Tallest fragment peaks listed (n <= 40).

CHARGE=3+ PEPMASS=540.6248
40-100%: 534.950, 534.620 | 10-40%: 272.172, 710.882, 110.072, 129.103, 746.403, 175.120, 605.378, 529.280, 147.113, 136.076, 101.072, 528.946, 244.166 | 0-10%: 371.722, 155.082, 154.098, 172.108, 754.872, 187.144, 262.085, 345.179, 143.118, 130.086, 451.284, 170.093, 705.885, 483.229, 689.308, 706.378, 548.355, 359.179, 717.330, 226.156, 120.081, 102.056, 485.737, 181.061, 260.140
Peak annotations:
101.072,a1
110.072,immonium H
120.081,immonium F
172.108,a2
175.120,y1
359.179,b7-17(2+)
371.722,y6(2+)
483.229,b5-17
534.620,precursor-18(3+)
534.950,precursor-17(3+)
548.355,y4
605.378,y5
710.882,y13(2+)
746.403,y14(2+)
Assignment: QASGRPHGSHGLFLR
Probability: 90%
Formula: C70H110N26O19
Calculated monoisotopic mass: 1618.8441 Da
Precursor mass error: +5.3 ppm
Explained intensity: 60%
Bond coverage: 6 of 14
Protein match: GPI-anchor transamidase component GPAA1 (GPAA1, O43292)
Protein's organism: Homo sapiens
Measured neutral mass: 1618.853 Da

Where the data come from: The material is from Homo sapiens. Proteolysis was carried out with trypsin. Note that fragmentation was by HCD.